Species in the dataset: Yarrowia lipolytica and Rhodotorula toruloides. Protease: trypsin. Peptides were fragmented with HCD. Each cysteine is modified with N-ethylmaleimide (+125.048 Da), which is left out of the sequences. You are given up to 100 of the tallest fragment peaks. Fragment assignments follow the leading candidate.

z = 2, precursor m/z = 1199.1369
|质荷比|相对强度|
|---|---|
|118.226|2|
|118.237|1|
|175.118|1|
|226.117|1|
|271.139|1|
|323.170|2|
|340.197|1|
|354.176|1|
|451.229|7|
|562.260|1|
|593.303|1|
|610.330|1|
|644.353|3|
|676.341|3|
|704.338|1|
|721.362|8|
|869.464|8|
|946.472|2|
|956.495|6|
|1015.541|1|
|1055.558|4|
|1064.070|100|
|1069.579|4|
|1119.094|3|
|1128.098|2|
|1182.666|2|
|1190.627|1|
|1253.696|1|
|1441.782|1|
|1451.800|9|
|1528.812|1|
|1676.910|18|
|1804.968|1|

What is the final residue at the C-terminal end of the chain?
R = arginine.

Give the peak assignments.
y1 +R (175.118) | y5 (644.353) | y7 +PQ (869.464) | y8 +S (956.495) | y9 +L (1069.579) | y10 +I (1182.666) | y11 +A (1253.696) | y13 +PT (1451.800) | y15 +PQ (1676.910) | y16 +Q (1804.968) | y18++ +PQ (1015.541) | y19++ +P (1064.070) | y20++ +Q (1128.098) | b3 +AAQ (271.139) | b6 +PPQ (593.303) | b7 +Q (721.362) | b9 +PQ (946.472) | b14 (1441.782) | b15 +S (1528.812) | y19-NH3++ (1055.558) | y20-H2O++ (1119.094) | b7-NH3 (704.338) | precursor-NH3++ (1190.627) | internal-QP (226.117) | internal-QPP (323.170) | internal-PQQ (354.176) | internal-QPPQ (451.229) | internal-PPQQPQ (676.341)

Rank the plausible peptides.
AAQPPQQPQPTAILSPQPQMLR
Estimated confidence: high
Alternatives: n/a